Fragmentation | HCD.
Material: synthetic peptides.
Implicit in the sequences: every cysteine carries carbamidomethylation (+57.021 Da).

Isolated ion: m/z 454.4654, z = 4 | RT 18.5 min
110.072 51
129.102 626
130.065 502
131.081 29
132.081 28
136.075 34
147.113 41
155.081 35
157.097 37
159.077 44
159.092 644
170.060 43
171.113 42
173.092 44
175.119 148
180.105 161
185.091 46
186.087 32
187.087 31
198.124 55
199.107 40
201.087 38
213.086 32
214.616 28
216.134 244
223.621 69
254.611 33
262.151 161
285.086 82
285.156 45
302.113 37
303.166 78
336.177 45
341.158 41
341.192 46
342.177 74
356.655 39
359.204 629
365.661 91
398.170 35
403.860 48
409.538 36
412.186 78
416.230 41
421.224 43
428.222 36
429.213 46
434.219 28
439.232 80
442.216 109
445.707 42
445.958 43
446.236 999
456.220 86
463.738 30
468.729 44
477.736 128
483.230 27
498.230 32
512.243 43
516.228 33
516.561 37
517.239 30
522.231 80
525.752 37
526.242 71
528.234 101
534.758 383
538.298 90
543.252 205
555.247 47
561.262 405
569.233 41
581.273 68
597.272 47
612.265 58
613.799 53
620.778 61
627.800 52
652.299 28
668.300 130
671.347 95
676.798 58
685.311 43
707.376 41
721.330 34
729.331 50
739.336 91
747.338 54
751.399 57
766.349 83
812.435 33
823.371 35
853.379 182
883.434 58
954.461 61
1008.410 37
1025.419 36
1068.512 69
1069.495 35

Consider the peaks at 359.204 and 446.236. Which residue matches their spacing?
Delta = 87.032; match: serine (S) (residue mass 87.032).

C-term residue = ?
Arginine, written R.

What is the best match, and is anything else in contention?
1. SKSPRDPDANWDSPSR | 98%

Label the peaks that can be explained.
157.10: internal SP-CO, 159.09: imm(W), 175.12: y1, 180.11: y3²⁺, 185.09: internal SP, 186.09: internal AN, 198.12: b2-H2O, 199.11: b2-NH3, 213.09: internal DP, 214.62: y4-H2O²⁺, 216.13: b2, 223.62: y4²⁺, 262.15: y2, 285.16: b3-H2O, 302.11: internal WD, 303.17: b3, 336.18: b6²⁺, 341.19: y3-H2O, 342.18: y3-NH3, 359.20: y3, 365.66: y6-NH3²⁺, 428.22: y4-H2O, 429.21: y4-NH3, 442.22: b8²⁺, 446.24: y4, 456.22: internal SPRD, 468.73: b9-H2O²⁺, 477.74: b9²⁺, 525.75: b10-H2O²⁺, 526.24: b10-NH3²⁺, 534.76: b10²⁺, 543.25: y5-H2O, 561.26: y5, 627.80: b11²⁺, 671.35: b6, 676.80: b12-NH3²⁺, 685.31: b12²⁺, 729.33: y6-H2O, 747.34: y6, 883.43: b8, 954.46: b9, 1068.51: b10

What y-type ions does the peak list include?
y1, y2, y3, y4, y5 and y6.

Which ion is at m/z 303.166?
The peak at m/z 303.166 comes from b3, that is, the first 3 residues (SKS), charge 1+.

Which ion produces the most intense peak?
It is y4 at m/z 446.236: the last 4 residues (SPSR), charge 1+.

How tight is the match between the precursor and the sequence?
A theoretical m/z of 454.4659 puts the error at -1.0 ppm.